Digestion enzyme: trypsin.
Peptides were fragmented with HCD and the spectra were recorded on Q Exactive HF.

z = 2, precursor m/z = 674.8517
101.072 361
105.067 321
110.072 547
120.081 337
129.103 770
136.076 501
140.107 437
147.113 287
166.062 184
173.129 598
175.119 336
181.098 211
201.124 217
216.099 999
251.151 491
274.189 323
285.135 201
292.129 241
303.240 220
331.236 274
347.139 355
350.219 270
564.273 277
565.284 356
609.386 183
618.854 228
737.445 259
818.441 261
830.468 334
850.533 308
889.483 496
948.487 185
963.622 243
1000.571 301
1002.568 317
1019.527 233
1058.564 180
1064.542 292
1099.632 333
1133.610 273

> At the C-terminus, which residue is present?
Residue: lysine (K).

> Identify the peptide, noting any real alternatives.
SQMLAMNIEK(+56.03)K, probability 90%

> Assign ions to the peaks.
y1 147.113 | y2 331.236 | y6 818.441 | y7 889.483 | y8 1002.568 | y9 1133.610 | b2 216.099 | b3 347.139 | y1-18 129.103 | imm. Q 101.072

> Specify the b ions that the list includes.
b2 and b3.

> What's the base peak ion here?
It is b2 at m/z 216.099: the first 2 residues (SQ), charge 1+.

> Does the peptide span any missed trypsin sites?
None present.

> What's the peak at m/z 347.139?
m/z 347.139 is due to b3, that is, the first 3 residues (SQM), charge 1+.